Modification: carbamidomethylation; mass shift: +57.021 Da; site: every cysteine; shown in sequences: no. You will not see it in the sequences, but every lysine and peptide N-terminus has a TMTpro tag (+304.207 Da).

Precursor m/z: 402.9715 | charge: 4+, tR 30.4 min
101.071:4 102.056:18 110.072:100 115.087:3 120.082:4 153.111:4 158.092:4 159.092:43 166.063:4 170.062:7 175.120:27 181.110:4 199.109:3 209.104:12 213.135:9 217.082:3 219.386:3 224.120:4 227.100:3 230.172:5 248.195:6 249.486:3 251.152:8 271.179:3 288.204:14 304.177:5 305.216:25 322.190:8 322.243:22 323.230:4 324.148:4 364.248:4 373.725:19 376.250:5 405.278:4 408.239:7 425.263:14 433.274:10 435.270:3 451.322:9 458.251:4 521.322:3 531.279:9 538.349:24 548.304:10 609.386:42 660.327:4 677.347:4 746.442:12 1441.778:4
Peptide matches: {"QDEWHALHLR": 0.99}
Formula: C66[13C]7H110N20[15N]2O19; Bonds covered: 9 of 9; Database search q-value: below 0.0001; From protein: Transmembrane protein 178B (Tmem178b, A0A5F8MQ13); Protein positions: 159-168; Taxon: Mus musculus; Observed mass: 1607.857 Da; Order not shown by the fragments: none
Peaks accounted for: y1+ 175.120, y2+ 288.204, y3+ 425.263, y3++ 213.135, y4+ 538.349, y5+ 609.386, y6+ 746.442, y6++ 373.725, y6+++ 249.486, b1+ 433.274, b2+ 548.304, b3+ 677.347, y1-NH3+ 158.092, y2-NH3+ 271.179, y3-NH3+ 408.239, y4-NH3+ 521.322, y7-NH3++ 458.251, a1+ 405.278, int. HA-CO 181.110, int. HA 209.104, int. LH 251.152, int. HAL 322.190, int. WH 324.148, int. ALHL 435.270, imm Q 101.071, imm E 102.056, imm H 110.072, imm W 159.092, whole tag 305.216

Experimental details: The sample derives from Mus musculus. Sample details: material: medial prefrontal cortex. Protease: trypsin. Instrument of acquisition: Orbitrap Fusion Lumos.